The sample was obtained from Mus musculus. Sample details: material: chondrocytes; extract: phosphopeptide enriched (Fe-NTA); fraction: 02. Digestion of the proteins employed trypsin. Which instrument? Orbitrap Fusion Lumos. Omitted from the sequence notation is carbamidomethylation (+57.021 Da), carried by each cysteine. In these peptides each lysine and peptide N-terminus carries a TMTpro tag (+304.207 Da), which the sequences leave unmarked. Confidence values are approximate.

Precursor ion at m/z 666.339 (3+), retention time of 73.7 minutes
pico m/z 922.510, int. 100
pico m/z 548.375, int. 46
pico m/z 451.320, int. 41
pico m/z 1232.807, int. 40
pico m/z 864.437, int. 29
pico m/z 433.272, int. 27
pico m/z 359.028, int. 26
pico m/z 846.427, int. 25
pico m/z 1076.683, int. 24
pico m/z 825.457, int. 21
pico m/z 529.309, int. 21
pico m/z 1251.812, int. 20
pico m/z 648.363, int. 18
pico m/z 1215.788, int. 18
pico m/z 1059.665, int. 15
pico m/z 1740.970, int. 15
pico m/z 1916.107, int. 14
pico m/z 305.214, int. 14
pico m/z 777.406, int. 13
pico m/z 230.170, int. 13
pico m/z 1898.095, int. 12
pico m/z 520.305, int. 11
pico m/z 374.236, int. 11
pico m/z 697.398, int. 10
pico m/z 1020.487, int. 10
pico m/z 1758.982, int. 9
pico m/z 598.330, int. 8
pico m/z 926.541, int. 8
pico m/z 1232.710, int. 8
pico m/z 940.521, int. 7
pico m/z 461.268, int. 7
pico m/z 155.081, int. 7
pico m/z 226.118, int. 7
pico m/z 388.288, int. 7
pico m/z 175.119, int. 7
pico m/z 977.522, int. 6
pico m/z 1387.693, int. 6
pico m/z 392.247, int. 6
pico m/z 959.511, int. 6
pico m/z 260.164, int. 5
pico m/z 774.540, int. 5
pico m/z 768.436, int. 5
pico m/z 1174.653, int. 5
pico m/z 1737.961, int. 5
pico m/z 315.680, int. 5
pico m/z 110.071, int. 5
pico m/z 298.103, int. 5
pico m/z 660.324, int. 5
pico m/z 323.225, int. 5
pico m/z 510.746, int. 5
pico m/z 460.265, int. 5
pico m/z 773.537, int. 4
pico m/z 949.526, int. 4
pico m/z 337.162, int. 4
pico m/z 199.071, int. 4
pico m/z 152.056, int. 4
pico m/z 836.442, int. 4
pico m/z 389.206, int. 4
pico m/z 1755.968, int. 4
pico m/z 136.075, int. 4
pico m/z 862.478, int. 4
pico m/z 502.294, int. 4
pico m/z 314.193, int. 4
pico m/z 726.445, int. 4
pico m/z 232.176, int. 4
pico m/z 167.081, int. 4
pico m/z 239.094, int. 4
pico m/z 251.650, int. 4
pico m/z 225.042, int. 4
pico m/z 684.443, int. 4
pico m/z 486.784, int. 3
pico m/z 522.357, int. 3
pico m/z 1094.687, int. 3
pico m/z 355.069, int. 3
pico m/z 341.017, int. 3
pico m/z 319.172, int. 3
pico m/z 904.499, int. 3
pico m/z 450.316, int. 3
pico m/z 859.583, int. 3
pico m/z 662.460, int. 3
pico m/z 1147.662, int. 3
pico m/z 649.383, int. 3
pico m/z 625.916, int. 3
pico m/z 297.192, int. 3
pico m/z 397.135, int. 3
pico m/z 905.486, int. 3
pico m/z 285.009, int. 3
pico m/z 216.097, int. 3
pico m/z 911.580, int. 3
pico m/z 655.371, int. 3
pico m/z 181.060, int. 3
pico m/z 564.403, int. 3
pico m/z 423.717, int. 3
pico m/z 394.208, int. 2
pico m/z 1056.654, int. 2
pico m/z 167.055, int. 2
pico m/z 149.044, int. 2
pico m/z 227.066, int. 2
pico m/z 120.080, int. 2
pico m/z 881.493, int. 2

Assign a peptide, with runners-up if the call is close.
QSQESLPGAVS(ph)PLSGR
Match confidence: very strong
Could also be: none

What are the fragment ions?
  175.119 y1
  319.172 y3
  529.309 y5
  1020.487 y10
  510.746 y10^2
  433.272 b1
  520.305 b2
  648.363 b3
  777.406 b4
  864.437 b5
  977.522 b6
  598.330 y6-98
  697.398 y7-98
  768.436 y8-98
  825.457 y9-98
  922.510 y10-98
  502.294 b2-18
  846.427 b5-18
  959.511 b6-18
  836.442 a5
  949.526 a6
  226.118 internal-PGA
  305.214 tag ion